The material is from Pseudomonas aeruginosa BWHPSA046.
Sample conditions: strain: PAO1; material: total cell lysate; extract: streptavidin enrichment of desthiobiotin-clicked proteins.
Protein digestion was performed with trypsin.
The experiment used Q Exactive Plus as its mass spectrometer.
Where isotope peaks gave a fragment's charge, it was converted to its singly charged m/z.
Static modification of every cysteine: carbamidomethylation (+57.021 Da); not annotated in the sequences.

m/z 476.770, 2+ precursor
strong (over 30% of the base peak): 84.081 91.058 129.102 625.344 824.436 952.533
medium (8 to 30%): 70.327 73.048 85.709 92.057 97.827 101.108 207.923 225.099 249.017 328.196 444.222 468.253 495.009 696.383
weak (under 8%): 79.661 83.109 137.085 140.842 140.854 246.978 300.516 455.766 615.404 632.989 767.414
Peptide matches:
1. KGAAPNPAAR	0.90
Modified residues: none
Chemical formula: C40H69N15O12
Intensity explained: 54%
From protein: Probable ClpA/B protease ATP binding subunit (PA0459, Q9I659)
Residues: 804-813
Observed mass: 951.525 Da
Fragment matches: y6 at 625.344, y7 at 696.383, y8 at 767.414, y9 at 824.436, b4 at 328.196, a1 at 101.108, parent-NH3 2+ at 468.253, parent at 952.533, immonium K-NH3 at 84.081